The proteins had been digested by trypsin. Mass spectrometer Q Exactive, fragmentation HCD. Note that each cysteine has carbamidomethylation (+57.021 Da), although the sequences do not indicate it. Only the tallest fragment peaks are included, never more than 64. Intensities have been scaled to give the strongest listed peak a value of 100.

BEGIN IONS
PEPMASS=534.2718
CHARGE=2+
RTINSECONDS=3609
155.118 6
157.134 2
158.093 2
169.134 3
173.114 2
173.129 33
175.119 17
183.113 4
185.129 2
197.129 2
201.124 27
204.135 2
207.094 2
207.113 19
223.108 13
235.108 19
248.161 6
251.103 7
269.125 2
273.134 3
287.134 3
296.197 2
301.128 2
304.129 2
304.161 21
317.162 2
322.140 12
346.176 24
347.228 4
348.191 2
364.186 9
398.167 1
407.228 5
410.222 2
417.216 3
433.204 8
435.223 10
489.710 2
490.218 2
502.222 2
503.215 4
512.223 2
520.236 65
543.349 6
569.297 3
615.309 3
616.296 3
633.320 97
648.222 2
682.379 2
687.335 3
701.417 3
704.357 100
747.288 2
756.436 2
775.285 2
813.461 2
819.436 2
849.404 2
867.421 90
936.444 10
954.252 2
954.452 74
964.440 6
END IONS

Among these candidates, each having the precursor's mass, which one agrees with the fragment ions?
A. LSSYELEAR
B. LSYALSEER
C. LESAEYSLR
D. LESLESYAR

B, LSYALSEER.

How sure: firm
Fragment annotation:
175.119  y1
304.161  y2
433.204  y3
520.236  y4
633.320  y5
317.162  y5++
704.357  y6
867.421  y7
954.452  y8
201.124  b2
364.186  b3
435.223  b4
158.093  y1-NH3
287.134  y2-NH3
502.222  y4-H2O
615.309  y5-H2O
616.296  y5-NH3
687.335  y6-NH3
849.404  y7-H2O
936.444  y8-H2O
183.113  b2-H2O
346.176  b3-H2O
417.216  b4-H2O
173.129  a2
407.228  a4
157.134  internal AL-CO
185.129  internal AL
207.113  internal YA-CO
223.108  internal SY-CO
235.108  internal YA
251.103  internal SY
304.129  internal SYA-H2O
322.140  internal SYA
348.191  internal YAL